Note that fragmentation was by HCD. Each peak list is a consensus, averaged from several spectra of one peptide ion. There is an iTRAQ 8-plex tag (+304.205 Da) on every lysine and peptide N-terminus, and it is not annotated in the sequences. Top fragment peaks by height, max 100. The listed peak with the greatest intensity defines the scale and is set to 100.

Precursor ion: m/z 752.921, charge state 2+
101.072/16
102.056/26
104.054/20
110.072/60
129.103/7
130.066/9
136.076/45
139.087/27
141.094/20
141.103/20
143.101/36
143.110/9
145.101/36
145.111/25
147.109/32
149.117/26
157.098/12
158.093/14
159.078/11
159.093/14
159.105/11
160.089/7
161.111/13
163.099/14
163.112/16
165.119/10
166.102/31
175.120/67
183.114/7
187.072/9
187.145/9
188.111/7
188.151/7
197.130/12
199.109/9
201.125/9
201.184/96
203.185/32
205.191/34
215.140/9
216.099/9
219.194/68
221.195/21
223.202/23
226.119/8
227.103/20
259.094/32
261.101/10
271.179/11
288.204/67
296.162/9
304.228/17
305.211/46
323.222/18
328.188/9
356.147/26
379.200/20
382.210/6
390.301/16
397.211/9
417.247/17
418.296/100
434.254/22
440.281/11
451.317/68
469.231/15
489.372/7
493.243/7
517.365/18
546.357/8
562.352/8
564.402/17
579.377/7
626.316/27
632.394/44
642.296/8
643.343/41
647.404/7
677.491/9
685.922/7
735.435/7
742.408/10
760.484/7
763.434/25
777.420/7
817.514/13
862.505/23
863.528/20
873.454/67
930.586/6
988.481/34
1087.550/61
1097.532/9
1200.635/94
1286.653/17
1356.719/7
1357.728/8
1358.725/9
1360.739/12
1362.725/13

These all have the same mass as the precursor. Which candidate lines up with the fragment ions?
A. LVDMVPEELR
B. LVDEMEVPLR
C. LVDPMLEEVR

Chosen: A (LVDMVPEELR).

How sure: 0.99
Annotated peaks: 418.296 [b1]; 175.120 [y1]; 288.204 [y2]; 873.454 [y7]; 1087.550 [y9]; 305.211 [whole tag]; 632.394 [b3]; 643.343 [y5]; 988.481 [y8]; 626.316 [y5-NH3]; 356.147 [int PEE]; 102.056 [Imm-E]; 763.434 [b4]; 862.505 [b5]; 104.054 [Imm-M]; 517.365 [b2]; 417.247 [y3]; 390.301 [a1]; 469.231 [int PEEL]; 158.093 [y1-NH3]; 271.179 [y2-NH3]; 742.408 [y6]; 489.372 [a2]; 735.435 [a4]